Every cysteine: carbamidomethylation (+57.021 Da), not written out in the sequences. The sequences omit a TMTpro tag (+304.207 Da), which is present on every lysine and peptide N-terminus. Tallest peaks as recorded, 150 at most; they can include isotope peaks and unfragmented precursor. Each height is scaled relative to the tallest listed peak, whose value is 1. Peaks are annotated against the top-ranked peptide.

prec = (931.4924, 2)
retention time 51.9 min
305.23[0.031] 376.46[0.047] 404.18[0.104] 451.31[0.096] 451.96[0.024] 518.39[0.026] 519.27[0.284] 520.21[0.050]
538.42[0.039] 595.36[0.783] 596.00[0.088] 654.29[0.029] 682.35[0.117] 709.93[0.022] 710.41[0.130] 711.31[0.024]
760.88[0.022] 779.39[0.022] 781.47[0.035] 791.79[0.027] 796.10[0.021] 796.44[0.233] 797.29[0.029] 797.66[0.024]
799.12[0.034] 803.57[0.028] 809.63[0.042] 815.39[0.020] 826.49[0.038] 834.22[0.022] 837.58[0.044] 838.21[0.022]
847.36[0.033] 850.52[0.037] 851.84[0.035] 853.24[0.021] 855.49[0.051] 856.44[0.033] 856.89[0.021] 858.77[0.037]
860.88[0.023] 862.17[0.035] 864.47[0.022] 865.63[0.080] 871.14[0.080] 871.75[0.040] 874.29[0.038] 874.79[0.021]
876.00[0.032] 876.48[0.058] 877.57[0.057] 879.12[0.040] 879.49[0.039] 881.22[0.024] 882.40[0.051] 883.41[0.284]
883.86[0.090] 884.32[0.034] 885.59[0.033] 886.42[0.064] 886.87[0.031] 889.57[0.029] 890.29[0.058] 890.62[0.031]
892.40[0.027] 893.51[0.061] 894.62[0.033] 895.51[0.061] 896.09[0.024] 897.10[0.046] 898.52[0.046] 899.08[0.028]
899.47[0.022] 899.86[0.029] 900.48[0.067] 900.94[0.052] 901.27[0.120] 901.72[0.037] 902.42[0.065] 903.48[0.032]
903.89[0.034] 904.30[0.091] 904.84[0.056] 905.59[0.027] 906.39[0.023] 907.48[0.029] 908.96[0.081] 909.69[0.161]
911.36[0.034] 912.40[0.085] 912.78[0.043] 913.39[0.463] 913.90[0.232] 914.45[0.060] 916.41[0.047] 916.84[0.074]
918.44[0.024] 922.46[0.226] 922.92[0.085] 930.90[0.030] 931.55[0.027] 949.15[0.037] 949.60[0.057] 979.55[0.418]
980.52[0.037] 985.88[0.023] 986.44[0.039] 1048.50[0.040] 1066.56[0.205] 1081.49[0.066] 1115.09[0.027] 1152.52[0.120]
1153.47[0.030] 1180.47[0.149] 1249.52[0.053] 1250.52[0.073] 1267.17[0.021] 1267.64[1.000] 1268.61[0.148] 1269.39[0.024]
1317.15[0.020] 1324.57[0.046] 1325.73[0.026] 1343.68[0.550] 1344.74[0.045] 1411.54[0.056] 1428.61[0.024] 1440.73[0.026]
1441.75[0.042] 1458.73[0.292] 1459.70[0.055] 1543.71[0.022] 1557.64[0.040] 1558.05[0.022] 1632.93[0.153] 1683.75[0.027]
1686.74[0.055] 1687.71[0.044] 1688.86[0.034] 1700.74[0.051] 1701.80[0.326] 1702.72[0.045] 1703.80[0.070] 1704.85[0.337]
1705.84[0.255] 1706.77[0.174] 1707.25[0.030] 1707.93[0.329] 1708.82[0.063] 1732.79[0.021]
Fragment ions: 451.31 [y1 +K]; 538.42 [y2 +S]; 595.36 [y3 +G]; 710.41 [y4 +D]; 781.47 [y5 +A]; 882.40 [y6 +T]; 979.55 [y7 +P]; 1066.56 [y8 +S]; 1180.47 [y9 +N]; 1343.68 [y10 +Y]; 1458.73 [y11 +D]; 404.18 [b1 +V]; 519.27 [b2 +D]; 682.35 [b3 +Y]; 796.44 [b4 +N]; 883.41 [b5 +S]; 980.52 [b6 +P]; 1081.49 [b7 +T]; 1152.52 [b8 +A]; 1267.64 [b9 +D]; 1324.57 [b10 +G]; 864.47 [y6-H2O]; 1048.50 [y8-H2O]; 1440.73 [y11-H2O]; 779.39 [b4-NH3]; 1249.52 [b9-H2O]; 654.29 [a3]; 855.49 [a5]; 922.46 [precursor-H2O^2+]; 520.21 [b2 M+1]; 711.31 [y4 M+1]; 797.29 [b4 M+1]; 1153.47 [b8 M+1]; 1268.61 [b9 M+1]; 1344.74 [y10 M+1]; 1459.70 [y11 M+1]
Possible identities:
  VDYNSPTADGSK	99%
Chemical formula: C68[13C]14H130N16[15N]4O28 | Calculated mass: 1860.9715 Da | Mass error: -0.6 ppm | Backbone bonds with an ion: 11 of 11 | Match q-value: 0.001 | Taxon: Streptomyces formicae | Observed mass: 1860.970 Da

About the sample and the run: The biological source of the sample is Streptomyces formicae. Sample details: material: whole-cell biomass; medium: SFM agar; time: 5 days growth. Protein digestion was performed with trypsin. Spectra were recorded on Orbitrap Eclipse using CID fragmentation. Expect fragment mass errors of up to 0.5 m/z.